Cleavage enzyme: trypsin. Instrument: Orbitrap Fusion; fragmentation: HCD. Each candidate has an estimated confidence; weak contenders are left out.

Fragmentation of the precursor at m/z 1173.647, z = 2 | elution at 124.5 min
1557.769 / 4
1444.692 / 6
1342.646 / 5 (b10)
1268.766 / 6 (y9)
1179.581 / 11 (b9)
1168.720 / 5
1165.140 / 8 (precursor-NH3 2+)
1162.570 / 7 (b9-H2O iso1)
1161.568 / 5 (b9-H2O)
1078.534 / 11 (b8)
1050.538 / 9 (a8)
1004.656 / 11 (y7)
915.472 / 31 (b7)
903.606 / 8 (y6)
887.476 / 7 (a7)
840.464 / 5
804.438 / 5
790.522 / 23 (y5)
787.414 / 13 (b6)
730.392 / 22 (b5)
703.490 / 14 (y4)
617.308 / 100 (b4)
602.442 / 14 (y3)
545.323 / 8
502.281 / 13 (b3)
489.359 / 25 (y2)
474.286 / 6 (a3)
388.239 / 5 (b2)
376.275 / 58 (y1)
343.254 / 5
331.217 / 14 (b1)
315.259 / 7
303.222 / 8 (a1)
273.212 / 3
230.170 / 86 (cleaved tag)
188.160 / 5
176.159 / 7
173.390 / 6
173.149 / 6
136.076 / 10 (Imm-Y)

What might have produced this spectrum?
{"[+229.1629]-TGNDIGQYTYTLSTLLK[+229.1629]": "99%"}

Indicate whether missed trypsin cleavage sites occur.
No missed sites.

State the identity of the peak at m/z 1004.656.
The peak at m/z 1004.656 is the ion y7, which here means the last 7 residues (TLSTLLK), charge 1+.

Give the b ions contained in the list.
b1, b2, b3, b4, b5, b6, b7, b8, b9 and b10.